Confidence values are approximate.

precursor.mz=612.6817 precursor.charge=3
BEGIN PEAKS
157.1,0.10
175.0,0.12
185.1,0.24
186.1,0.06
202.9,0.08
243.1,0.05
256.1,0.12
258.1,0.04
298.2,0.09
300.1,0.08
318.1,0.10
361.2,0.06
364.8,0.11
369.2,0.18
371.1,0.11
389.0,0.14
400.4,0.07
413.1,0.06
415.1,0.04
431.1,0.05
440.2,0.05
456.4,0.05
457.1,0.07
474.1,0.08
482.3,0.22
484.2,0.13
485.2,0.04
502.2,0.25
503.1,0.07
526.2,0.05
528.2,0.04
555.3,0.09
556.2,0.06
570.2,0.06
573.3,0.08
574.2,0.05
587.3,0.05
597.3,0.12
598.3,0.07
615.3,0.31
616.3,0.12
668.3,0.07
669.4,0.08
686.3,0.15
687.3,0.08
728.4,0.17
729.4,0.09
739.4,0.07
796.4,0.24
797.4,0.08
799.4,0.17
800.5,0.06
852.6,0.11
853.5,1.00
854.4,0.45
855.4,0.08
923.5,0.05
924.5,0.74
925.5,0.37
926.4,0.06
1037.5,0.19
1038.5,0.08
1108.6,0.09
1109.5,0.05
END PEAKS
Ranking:
  MADAIILAIAGGQELLAR(+10) (99%)
Modified residues: a heavy SILAC label on R18 | Precursor mass error: +1.0 ppm | Backbone bonds with an ion: 15 of 17 | Protein: Protein transport protein Sec31A (SEC31A, O94979) | Residues: 595-612 | Taxon: Homo sapiens
Peak labels:
175.0,a2
185.1,y1
202.9,b2
256.1,y2
300.1,b3-18
318.1,b3
364.8,b7^2
369.2,y3
371.1,b4-18
389.0,b4
474.1,a5
482.3,y4
502.2,b5
503.1,b5 isotope
555.3,y11^2
597.3,b6-18
615.3,b6
616.3,b6 isotope
728.4,b7
729.4,b7 isotope
739.4,y6
796.4,y7
797.4,y7 isotope
799.4,b8
800.5,b8 isotope
853.5,y8
854.4,y8 isotope
924.5,y9
925.5,y9 isotope
1037.5,y10
1038.5,y10 isotope
1108.6,y11
1109.5,y11 isotope

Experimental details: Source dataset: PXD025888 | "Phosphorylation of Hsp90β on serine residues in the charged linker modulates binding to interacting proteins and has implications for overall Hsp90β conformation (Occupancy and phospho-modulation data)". Material from Homo sapiens was analysed. Data were collected on Orbitrap Fusion. Fragments were measured at unit resolution, so match them within 0.5 m/z.